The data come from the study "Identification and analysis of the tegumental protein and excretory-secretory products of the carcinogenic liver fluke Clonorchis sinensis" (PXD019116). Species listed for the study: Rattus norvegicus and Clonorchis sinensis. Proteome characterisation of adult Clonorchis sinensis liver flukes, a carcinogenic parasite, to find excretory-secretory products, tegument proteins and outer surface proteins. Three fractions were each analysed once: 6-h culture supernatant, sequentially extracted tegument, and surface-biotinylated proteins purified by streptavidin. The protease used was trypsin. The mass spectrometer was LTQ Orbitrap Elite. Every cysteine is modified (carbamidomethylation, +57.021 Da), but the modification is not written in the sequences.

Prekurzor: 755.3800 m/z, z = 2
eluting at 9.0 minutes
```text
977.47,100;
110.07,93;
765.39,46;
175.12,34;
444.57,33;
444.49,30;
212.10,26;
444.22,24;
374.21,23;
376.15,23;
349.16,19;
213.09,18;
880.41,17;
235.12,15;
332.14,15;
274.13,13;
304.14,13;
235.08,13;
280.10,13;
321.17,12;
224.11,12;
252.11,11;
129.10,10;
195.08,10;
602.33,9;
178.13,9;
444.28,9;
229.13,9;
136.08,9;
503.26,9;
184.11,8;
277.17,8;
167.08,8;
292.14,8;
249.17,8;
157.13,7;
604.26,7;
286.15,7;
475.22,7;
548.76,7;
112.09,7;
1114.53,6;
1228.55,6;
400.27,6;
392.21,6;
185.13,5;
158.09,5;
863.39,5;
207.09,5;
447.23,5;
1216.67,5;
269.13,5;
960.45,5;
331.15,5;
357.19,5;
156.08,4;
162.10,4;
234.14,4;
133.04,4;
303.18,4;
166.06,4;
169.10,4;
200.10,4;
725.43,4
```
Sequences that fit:
1) LAPNHPDYVEAQR (confidence 99%)
Calculated mass: 1508.7372 Da | Error: +5.5 ppm | Explained intensity: 64% | Backbone bonds with an ion: 10 of 12 | Neutral mass: 1508.745 Da
Fragment ions:
* 110.07 = immonium H
* 112.09 = immonium R-17
* 136.08 = immonium Y
* 157.13 = a2
* 158.09 = y1-17
* 169.10 = int. AP
* 175.12 = y1
* 184.11 = int. PN-28
* 185.13 = b2
* 200.10 = int. AQ
* 212.10 = int. PN
* 213.09 = int. PD
* 224.11 = int. NH-28
* 235.12 = int. HP
* 252.11 = int. NH
* 286.15 = y2-17
* 303.18 = y2
* 349.16 = int. PNH
* 357.19 = y3-17
* 374.21 = y3
* 376.15 = int. PDY
* 475.22 = int. PDYV
* 503.26 = y4
* 548.76 = y9-18(2+)
* 602.33 = y5
* 604.26 = int. PDYVE
* 765.39 = y6
* 863.39 = y7-17
* 880.41 = y7
* 960.45 = y8-17
* 977.47 = y8
* 1114.53 = y9